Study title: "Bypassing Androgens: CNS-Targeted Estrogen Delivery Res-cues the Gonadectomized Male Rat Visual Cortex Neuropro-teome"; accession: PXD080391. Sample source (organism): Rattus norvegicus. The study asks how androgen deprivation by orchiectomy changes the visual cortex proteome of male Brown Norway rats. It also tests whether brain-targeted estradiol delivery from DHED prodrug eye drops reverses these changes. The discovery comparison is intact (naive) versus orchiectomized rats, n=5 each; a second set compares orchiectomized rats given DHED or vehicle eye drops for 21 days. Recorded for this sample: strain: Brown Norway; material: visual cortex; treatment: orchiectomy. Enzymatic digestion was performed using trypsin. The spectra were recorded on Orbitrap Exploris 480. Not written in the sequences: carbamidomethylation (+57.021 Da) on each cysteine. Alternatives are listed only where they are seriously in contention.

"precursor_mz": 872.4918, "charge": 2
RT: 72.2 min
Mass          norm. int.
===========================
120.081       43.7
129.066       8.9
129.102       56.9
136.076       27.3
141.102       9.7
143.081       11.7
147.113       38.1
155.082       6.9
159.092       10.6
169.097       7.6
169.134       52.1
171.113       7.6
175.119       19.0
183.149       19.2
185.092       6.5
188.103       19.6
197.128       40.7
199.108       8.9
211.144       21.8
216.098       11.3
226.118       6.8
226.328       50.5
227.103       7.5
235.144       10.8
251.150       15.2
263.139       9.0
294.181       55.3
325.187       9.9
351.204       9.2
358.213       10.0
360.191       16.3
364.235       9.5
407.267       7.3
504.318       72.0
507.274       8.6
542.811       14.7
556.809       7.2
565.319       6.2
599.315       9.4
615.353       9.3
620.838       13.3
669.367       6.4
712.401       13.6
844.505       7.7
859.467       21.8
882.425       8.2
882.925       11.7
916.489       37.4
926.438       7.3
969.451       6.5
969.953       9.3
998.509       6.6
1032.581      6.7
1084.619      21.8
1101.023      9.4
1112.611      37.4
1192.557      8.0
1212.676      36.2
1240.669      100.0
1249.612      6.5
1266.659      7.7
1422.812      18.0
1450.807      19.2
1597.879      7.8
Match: IAREEIFGPVQPLFK, probability 0.99
Mods: none
Error: -1.7 ppm
Bonds covered: 10 of 14
Protein's organism: Rattus norvegicus
Measured neutral mass: 1742.969 Da
Peaks accounted for: y1 (147.113) | y2 (294.181) | y3 (407.267) | y4 (504.318) | y9 (1032.581) | b5 (599.315) | b6 (712.401) | b7 (859.467) | b8 (916.489) | b9^2+ (507.274) | b10 (1112.611) | b10^2+ (556.809) | b11 (1240.669) | b11^2+ (620.838) | b12^2+ (669.367) | b13 (1450.807) | b14 (1597.879) | y1-H2O (129.102) | y5-NH3 (615.353) | a10 (1084.619) | a11 (1212.676) | a13 (1422.812) | internal GP (155.082) | internal PV-CO (169.134) | internal PL-CO (183.149) | internal PV (197.128) | internal PL (211.144) | internal QP (226.118) | internal PVQ (325.187) | internal PLF (358.213) | F immonium (120.081)